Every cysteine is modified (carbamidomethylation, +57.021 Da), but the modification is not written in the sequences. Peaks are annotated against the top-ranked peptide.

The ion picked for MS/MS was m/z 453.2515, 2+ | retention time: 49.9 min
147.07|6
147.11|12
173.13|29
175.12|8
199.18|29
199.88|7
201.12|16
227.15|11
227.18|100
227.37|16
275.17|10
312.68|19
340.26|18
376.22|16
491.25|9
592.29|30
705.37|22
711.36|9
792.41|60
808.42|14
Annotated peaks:
147.11	y1 +K
275.17	y2 +Q
376.22	y3 +T
491.25	y4 +D
592.29	y5 +T
705.37	y6 +L
792.41	y7 +S
201.12	b2 +IS
173.13	a2
Peptide matches: {"ISLTDTQK": 0.99}
Modifications: none
Formula: C38H68N10O15
Theoretical neutral mass: 904.4866 Da
Matched intensity: 46%
Backbone bonds with an ion: 7 of 7
Neutral mass: 904.488 Da
Residues whose order the peaks leave open: none

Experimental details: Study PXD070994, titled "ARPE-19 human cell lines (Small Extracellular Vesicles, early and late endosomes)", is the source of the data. The sample was prepared from Homo sapiens. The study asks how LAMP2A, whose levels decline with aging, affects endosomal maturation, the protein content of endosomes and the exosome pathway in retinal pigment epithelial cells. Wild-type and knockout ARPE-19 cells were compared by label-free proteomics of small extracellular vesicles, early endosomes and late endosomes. Conditions of this sample: strain: ARPE-19; material: late endosomes; genotype: wild type. Protein cleavage by trypsin. The instrument used was Q Exactive HF.